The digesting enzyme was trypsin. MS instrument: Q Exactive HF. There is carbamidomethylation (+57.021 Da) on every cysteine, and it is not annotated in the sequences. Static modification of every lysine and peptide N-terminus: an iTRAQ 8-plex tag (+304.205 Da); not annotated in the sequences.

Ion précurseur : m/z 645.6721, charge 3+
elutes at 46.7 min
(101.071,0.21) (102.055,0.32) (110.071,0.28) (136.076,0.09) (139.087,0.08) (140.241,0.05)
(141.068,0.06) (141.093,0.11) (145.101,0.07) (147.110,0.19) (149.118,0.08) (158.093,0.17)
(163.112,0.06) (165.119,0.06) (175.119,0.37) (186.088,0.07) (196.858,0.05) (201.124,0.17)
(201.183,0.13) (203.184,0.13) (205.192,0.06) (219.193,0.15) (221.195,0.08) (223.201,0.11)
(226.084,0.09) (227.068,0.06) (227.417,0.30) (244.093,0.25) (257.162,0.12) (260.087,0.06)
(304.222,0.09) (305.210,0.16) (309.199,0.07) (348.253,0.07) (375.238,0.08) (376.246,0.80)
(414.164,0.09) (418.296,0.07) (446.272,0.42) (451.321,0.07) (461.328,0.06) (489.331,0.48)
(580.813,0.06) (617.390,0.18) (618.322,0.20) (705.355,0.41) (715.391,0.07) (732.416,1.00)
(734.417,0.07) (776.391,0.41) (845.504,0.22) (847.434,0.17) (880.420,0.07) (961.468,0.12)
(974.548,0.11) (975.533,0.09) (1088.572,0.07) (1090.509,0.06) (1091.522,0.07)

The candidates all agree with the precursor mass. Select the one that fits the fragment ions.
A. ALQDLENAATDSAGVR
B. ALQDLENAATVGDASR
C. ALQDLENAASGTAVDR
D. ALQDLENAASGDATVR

Selected: D, ALQDLENAASGDATVR.

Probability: 99%
Annotated peaks: imm. Q (101.07); imm. E (102.06); y1-NH3 (158.09); y1 (175.12); int NA (186.09); int TV (201.12); int QD (244.09); y2-NH3 (257.16); int SGD (260.09); cleaved tag (305.21); a1 (348.25); y3 (375.24); b1 (376.25); y4 (446.27); b2 (489.33); b3 (617.39); y6 (618.32); y7 (705.36); b4-NH3 (715.39); b4 (732.42); y8 (776.39); b5 (845.50); y9 (847.43); y10 (961.47); b6 (974.55); b7 (1088.57); y11 (1090.51); y11 isotope (1091.52)